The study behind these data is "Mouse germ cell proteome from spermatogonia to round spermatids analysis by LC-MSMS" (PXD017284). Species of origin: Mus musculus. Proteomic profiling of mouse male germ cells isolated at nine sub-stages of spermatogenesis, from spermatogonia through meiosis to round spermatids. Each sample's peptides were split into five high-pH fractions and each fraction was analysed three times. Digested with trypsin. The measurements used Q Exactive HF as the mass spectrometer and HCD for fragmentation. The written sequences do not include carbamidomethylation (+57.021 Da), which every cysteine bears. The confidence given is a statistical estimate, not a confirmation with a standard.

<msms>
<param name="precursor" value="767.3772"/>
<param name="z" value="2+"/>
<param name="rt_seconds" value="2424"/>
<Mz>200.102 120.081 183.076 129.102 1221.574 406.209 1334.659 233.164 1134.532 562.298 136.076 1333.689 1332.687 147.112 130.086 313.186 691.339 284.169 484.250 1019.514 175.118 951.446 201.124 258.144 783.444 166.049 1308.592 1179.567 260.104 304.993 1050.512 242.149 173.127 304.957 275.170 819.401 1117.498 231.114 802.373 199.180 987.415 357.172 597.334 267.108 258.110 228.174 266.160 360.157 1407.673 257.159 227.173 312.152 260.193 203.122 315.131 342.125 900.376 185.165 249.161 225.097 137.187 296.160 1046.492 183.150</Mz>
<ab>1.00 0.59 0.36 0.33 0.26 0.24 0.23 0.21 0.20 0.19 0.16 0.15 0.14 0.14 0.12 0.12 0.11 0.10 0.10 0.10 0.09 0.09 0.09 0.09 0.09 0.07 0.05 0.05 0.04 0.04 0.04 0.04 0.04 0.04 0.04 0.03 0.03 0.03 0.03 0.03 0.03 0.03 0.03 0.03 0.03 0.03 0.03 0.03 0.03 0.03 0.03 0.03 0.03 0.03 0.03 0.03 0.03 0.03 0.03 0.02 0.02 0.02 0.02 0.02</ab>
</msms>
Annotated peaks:
147.112 → y1 +K
275.170 → y2 +Q
406.209 → y3 +M
562.298 → y5 +GV
691.339 → y6 +E
819.401 → y7 +Q
1019.514 → y9 +SL
1134.532 → y10 +N[+0.9840]
1221.574 → y11 +S
1334.659 → y12 +L
200.102 → b2 +AQ
313.186 → b3 +L
129.102 → y1-H2O
130.086 → y1-NH3
257.159 → y2-H2O
258.144 → y2-NH3
802.373 → y7-NH3
183.076 → b2-NH3
296.160 → b3-NH3
173.127 → internal LS-CO
201.124 → internal LS
203.122 → internal VM-CO
231.114 → internal VM
242.149 → internal QL
260.104 → internal MQ
315.131 → internal QEG
Assignment: AQLSN[+0.9840]SLQEGVMQK [0.99]
Precursor mass error: -6.9 ppm
Intensity explained: 60%
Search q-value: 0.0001
Taxon: Mus musculus
Precursor neutral mass: 1532.740 Da